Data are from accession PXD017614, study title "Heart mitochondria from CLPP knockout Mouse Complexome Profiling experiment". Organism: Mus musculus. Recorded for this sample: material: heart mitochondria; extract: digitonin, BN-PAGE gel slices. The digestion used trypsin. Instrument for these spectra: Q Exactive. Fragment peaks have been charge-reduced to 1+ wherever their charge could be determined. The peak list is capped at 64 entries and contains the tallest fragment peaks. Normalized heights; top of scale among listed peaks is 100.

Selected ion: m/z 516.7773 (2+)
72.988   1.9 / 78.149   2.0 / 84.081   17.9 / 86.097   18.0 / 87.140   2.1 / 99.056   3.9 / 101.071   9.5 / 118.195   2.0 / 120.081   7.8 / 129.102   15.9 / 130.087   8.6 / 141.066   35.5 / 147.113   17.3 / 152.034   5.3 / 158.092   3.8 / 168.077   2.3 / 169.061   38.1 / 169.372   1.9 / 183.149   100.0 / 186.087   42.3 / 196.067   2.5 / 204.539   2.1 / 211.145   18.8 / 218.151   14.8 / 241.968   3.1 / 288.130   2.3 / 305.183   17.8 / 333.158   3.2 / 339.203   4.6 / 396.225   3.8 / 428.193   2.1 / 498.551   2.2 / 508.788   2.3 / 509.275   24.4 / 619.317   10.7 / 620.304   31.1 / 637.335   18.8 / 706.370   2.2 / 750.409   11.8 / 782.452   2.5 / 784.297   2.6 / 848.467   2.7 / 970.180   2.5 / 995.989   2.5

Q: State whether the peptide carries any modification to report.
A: The answer is no.

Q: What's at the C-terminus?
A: It is lysine (K).

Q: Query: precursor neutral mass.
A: 1031.540 Da, calculated as (m/z − 1.00728) × 2.

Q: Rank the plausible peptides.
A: ANPIQGFSAK
Estimated probability: 99%

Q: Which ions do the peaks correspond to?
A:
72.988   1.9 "unknown" / 78.149   2.0 "unknown" / 84.081   17.9 "imm(K-NH3)" / 86.097   18.0 "imm(L/I)" / 87.140   2.1 "unknown" / 99.056   3.9 "unknown" / 101.071   9.5 "imm(Q)" / 118.195   2.0 "unknown" / 120.081   7.8 "imm(F)" / 129.102   15.9 "y1-H2O" / 130.087   8.6 "y1-NH3" / 141.066   35.5 "unknown" / 147.113   17.3 "y1" / 152.034   5.3 "unknown" / 158.092   3.8 "a2" / 168.077   2.3 "b2-H2O" / 169.061   38.1 "b2-NH3" / 169.372   1.9 "unknown" / 183.149   100.0 "internal PI-CO" / 186.087   42.3 "b2" / 196.067   2.5 "unknown" / 204.539   2.1 "unknown" / 211.145   18.8 "internal PI" / 218.151   14.8 "y2" / 241.968   3.1 "unknown" / 288.130   2.3 "unknown" / 305.183   17.8 "y3" / 333.158   3.2 "internal QGF" / 339.203   4.6 "internal PIQ" / 396.225   3.8 "b4" / 428.193   2.1 "unknown" / 498.551   2.2 "unknown" / 508.788   2.3 "unknown" / 509.275   24.4 "y5" / 619.317   10.7 "y6-H2O" / 620.304   31.1 "y6-NH3" / 637.335   18.8 "y6" / 706.370   2.2 "unknown" / 750.409   11.8 "y7" / 782.452   2.5 "unknown" / 784.297   2.6 "unknown" / 848.467   2.7 "unknown" / 970.180   2.5 "unknown" / 995.989   2.5 "unknown"

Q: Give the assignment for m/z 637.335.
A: The ion observed at m/z 637.335 is y6. It represents the last 6 residues (QGFSAK), charge 1+.

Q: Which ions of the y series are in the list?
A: y1, y2, y3, y5, y6 and y7.